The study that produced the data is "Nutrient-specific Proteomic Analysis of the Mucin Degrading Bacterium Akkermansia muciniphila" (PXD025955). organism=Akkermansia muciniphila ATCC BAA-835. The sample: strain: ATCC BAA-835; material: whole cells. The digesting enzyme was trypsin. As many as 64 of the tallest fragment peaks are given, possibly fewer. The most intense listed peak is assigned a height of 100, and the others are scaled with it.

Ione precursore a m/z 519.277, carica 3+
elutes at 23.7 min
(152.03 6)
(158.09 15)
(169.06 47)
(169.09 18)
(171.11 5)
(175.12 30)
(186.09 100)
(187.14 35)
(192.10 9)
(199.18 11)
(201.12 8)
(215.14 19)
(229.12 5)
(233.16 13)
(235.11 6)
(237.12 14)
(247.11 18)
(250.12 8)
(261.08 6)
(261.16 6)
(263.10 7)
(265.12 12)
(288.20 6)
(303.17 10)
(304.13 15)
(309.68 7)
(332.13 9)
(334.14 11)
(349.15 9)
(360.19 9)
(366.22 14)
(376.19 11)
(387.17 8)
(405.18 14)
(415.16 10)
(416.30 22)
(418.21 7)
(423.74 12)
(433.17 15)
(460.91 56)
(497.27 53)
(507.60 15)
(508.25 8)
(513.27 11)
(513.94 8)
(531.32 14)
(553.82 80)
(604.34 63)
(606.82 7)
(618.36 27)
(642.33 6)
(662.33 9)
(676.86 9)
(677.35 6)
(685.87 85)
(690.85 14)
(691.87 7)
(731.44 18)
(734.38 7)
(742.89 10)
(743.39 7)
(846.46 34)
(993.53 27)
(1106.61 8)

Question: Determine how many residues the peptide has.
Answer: 13 residues long.

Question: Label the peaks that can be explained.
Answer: 158.09 a2, 169.06 b2-NH3, 175.12 y1, 186.09 b2, 187.14 TL-CO internal, 201.12 LS internal, 215.14 TL internal, 229.12 DL internal, 235.11 FD-CO internal, 237.12 YT-CO internal, 247.11 YT-H2O internal, 263.10 FD internal, 265.12 YT internal, 288.20 y2, 309.68 y5^2, 332.13 b3-NH3, 349.15 b3, 366.22 y6^2, 376.19 LFD internal, 416.30 y3, 423.74 y7^2, 433.17 b4-NH3, 497.27 y8^2, 513.27 prec-H2O^3, 531.32 y4, 553.82 y9^2, 604.34 y10^2, 618.36 y5, 676.86 y11-H2O^2, 677.35 y11-NH3^2, 685.87 y11^2, 731.44 y6, 734.38 y12-NH3^2, 742.89 y12^2, 846.46 y7, 993.53 y8, 1106.61 y9

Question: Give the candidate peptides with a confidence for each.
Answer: ANYTLFDLSDKLR
Est. probability: 99%

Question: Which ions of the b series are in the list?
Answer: b2 and b3.

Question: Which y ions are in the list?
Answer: y1, y2, y3, y4, y5, y6, y7, y8, y9, y10, y11 and y12.

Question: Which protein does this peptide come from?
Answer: Glutamate decarboxylase (Amuc_0372, B2UN99), residues 386 to 398.